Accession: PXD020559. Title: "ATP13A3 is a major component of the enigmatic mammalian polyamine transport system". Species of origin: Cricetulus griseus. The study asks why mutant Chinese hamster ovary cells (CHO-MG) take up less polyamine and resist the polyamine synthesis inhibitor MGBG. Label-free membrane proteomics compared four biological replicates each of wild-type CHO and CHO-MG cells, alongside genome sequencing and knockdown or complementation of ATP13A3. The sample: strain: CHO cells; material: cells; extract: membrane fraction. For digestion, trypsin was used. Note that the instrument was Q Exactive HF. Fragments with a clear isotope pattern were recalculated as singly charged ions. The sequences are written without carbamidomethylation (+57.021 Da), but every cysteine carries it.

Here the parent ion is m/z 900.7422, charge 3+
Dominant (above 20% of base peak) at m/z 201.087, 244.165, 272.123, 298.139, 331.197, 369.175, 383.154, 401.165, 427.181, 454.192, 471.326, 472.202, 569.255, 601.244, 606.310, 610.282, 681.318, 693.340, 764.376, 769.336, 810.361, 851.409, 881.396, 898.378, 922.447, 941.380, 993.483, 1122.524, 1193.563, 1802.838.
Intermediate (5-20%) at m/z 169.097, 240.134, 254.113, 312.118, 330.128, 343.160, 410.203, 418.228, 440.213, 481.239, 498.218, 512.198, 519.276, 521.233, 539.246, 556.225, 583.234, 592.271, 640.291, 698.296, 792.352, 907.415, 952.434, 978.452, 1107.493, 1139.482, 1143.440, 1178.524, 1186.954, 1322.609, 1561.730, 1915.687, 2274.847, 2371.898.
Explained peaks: 244.17 (y2 +PK); 331.20 (y3 +S); 418.23 (y4 +S); 519.28 (y5 +T); 606.31 (y6 +S); 693.34 (y7 +S); 764.38 (y8 +A); 851.41 (y9 +S); 922.45 (y10 +A); 993.48 (y11 +A); 1122.52 (y12 +E); 1193.56 (y13 +A); 1322.61 (y14 +E); 1561.73 (y17 +PAA); 1802.84 (y20 +PGS); 201.09 (b2 +EA); 272.12 (b3 +A); 401.17 (b4 +E); 472.20 (b5 +A); 601.24 (b6 +E); 698.30 (b7 +P); 769.34 (b8 +A); 898.38 (b9 +E); 1139.48 (b12 +PGS); 254.11 (b3-H2O); 383.15 (b4-H2O); 454.19 (b5-H2O); 583.23 (b6-H2O); 169.10 (PA internal); 240.13 (PAA internal); 298.14 (AEP internal); 312.12 (EAE-H2O internal); 330.13 (EAE internal); 343.16 (AAEA internal); 369.18 (AEPA internal); 410.20 (PGSPA internal); 427.18 (EAEP internal); 440.21 (PAAEA internal); 481.24 (PGSPAA internal); 539.25 (PAEPGS internal); 569.26 (PAAEAE internal)
Plausible peptides:
1. EAAEAEPAEPGSPAAEAEAASASSTSSPK [0.99]
Precursor mass error: +0.1 ppm; Share of listed intensity explained: 76%; Cleavages seen: 22 of 28; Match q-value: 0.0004; Protein match: Myristoylated alanine-rich C-kinase substrate (Marcks, A0A3L7I4Q7); Residues: 104-132; Taxon: Cricetulus griseus; Observed mass: 2699.205 Da; Residues whose order the peaks leave open: E1-A2, P10-S12, P13-A15, P28-K29